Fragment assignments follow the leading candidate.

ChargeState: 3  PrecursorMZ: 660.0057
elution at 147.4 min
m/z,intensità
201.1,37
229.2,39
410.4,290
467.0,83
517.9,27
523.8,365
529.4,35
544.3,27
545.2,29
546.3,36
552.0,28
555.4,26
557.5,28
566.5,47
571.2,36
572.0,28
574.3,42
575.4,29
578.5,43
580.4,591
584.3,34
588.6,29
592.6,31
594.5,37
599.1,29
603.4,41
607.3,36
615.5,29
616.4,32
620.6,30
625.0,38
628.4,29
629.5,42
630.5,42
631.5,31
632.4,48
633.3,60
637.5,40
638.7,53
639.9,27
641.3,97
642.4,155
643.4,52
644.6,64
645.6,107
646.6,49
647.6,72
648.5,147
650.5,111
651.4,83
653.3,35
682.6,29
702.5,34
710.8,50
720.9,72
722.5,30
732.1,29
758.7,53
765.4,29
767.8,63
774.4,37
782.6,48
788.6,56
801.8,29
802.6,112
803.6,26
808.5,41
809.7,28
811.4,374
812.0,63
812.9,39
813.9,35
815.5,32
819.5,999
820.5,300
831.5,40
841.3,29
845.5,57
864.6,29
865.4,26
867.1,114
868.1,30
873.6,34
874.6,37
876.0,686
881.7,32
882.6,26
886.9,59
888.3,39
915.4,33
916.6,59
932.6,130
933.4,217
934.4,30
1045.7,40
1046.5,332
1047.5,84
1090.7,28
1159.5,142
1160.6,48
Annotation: 819.5 -> y7, 410.4 -> y7(2+), 932.6 -> y8 +I, 1045.7 -> y9 +L, 933.4 -> b9, 1046.5 -> b10 +L, 1159.5 -> b11 +I, 802.6 -> b15(2+), 867.1 -> b16(2+) +E, 467.0 -> y8(2+) or b9(2+), 523.8 -> b10(2+) or y9(2+), 580.4 -> b11(2+) or y10(2+), 820.5 -> y7 iso1, 934.4 -> b9 iso1, 1047.5 -> b10 iso1, 1160.6 -> b11 iso1
Sequences that fit:
- SGEEDSSQILIPFISEVK: almost certain
PTMs: none
Elemental formula: C87H140N20O32
Theoretical neutral mass: 1976.9943 Da
Mass error: +0.5 ppm
Intensity explained: 45%
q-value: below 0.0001
Neutral mass: 1976.995 Da
Order not shown by the fragments: S1-I9, P12-S15, V17-K18

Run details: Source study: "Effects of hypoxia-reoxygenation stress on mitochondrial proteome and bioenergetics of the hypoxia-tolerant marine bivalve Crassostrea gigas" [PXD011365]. Sample from Magallana gigas. Conditions of this sample: material: gill mitochondria; extract: phosphoprotein-enriched mitochondrial proteins. Peptides were generated by digestion with trypsin. Fragmented using CID. Fragment tolerance: 0.5 m/z.